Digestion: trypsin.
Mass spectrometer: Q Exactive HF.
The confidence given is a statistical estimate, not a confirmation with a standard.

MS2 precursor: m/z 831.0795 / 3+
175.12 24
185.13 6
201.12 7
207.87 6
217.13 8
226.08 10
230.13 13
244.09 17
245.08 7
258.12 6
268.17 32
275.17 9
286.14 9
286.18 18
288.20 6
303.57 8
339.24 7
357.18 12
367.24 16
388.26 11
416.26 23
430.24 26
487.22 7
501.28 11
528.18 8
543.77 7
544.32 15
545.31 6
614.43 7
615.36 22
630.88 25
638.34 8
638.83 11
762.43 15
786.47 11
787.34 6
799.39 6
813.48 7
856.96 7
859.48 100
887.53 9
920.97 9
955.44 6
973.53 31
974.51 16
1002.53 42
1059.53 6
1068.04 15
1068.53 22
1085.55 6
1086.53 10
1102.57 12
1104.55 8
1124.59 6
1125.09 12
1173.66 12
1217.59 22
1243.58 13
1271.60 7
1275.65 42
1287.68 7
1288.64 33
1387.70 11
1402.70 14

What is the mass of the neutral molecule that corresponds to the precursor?
Mass (neutral) 2490.217 Da, computed as (m/z − 1.00728) × 3.

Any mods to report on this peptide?
No, none.

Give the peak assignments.
y(1) +R at 175.12, y(2) +L at 288.20, y(4) +GA at 416.26, y(5) +Q at 544.32, y(6) +A at 615.36, y(7) +F at 762.43, y(8) +P at 859.48, y(8)++ at 430.24, y(9) +N at 973.53, y(10) +E at 1102.57, y(11) +D at 1217.59, y(12) +A at 1288.64, y(13) +V at 1387.70, b(12) at 1104.55, y(10)-NH3 at 1085.55, y(12)-NH3 at 1271.60, b(9)-H2O at 787.34, b(12)-H2O at 1086.53, internal AL at 185.13, internal SL at 201.12, internal EN-H2O at 226.08, internal EN at 244.09, internal DE at 245.08

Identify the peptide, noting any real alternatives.
VSNGAGTMSVSLVADENPFAQGALR [99%]

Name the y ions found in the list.
y1, y2, y4, y5, y6, y7, y8, y9, y10, y11, y12 and y13.